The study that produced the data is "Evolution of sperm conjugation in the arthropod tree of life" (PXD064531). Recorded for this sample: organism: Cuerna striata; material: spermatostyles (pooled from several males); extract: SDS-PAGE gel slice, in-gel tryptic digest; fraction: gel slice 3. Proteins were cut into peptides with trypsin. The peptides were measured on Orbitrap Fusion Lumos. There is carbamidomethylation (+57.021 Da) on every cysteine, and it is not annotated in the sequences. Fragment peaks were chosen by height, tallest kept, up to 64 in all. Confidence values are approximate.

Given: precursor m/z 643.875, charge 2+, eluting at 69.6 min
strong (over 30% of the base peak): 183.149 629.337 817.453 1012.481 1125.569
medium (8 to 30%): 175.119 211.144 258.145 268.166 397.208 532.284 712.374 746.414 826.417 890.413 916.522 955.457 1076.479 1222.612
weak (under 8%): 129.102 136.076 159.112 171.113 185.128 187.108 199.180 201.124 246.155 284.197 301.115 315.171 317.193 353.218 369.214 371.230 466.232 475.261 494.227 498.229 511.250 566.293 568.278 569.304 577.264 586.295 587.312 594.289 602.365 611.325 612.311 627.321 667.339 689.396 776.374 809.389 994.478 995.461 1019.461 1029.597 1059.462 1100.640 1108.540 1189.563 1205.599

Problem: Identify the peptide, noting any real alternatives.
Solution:
1. SVALVAGSGASVLR [99%]

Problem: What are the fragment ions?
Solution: 175.119 (y1 +R) | 602.365 (y6) | 689.396 (y7 +S) | 746.414 (y8 +G) | 817.453 (y9 +A) | 916.522 (y10 +V) | 1029.597 (y11 +L) | 1100.640 (y12 +A) | 187.108 (b2 +SV) | 258.145 (b3 +A) | 371.230 (b4 +L) | 353.218 (b4-18) | 159.112 (a2)

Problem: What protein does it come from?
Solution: NIF3-like protein 1 (g.22465, A0A1B6EHX0, Cuerna arida), residues 295 to 308; the same sequence is also encoded elsewhere (other genes: 1).

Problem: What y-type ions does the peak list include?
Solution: y1, y6, y7, y8, y9, y10, y11 and y12.